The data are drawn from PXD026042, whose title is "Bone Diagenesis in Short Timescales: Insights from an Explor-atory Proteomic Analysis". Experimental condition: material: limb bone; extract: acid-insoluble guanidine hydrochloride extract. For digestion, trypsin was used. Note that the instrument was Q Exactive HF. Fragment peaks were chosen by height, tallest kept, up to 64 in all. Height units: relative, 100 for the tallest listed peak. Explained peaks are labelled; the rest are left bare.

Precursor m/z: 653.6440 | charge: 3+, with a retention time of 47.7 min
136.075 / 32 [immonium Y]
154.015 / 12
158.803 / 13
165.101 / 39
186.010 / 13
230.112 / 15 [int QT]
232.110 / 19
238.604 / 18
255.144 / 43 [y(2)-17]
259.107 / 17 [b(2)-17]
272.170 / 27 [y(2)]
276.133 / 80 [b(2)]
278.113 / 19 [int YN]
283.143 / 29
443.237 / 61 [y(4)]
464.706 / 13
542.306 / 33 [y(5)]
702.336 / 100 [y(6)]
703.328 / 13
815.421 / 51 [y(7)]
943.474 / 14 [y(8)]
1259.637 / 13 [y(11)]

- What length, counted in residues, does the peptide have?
  Residue count: 16.

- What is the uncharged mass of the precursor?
  Mass (neutral) 1957.910 Da, computed as (m/z − 1.00728) × 3.

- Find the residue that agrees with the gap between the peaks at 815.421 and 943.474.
  Measured gap 128.053 versus residue mass 128.059: a match to glutamine (Q).

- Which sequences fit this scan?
    FQFYNSQTQIC(cam)VGNPR [99%]

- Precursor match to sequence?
  Against the calculated m/z of 653.6441, the error is -0.2 ppm.

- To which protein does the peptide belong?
  Cathepsin G (Ctsg, P17977, Rattus norvegicus), residues 177 to 192.